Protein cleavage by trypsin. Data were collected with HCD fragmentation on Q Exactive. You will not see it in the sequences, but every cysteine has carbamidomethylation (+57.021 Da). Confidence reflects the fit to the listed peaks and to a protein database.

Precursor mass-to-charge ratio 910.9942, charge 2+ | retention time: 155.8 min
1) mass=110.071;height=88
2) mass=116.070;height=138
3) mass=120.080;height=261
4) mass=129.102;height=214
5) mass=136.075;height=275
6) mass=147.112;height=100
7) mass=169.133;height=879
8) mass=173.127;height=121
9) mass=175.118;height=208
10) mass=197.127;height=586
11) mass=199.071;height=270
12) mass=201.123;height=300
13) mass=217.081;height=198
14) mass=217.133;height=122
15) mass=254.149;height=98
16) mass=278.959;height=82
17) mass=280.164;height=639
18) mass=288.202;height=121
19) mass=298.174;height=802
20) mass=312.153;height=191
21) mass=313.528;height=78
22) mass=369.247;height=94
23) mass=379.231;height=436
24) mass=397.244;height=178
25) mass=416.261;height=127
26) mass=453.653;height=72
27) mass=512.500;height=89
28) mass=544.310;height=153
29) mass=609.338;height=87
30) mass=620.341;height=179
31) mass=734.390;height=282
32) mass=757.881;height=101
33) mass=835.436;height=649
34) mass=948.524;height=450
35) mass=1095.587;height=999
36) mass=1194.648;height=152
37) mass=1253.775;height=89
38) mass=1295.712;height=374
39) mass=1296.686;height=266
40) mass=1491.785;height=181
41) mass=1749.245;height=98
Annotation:
m/z 175.118: y1 +R
m/z 288.202: y2 +I
m/z 416.261: y3 +Q
m/z 620.341: y5 +GF
m/z 734.390: y6 +N
m/z 835.436: y7 +T
m/z 948.524: y8 +L
m/z 1095.587: y9 +F
m/z 1194.648: y10 +V
m/z 1295.712: y11 +T
m/z 217.081: b2 +ES
m/z 199.071: b2-H2O
m/z 312.153: b3-H2O
m/z 169.133: int. PV-CO
m/z 173.127: int. SI-CO
m/z 197.127: int. PV
m/z 201.123: int. SI
m/z 280.164: int. SIP-H2O
m/z 298.174: int. SIP
m/z 397.244: int. SIPV
m/z 544.310: int. PVTVF
m/z 120.080: immonium F
Top candidate: ESIPVTVFLTNGFQIR
Chance of being right: 99%
Chemical formula: C84H133N21O24
Calculated monoisotopic mass: 1819.9832 Da
Observed mass: 1819.974 Da
Residues the ladder does not order: E1-S2, I3-V5, G12-F13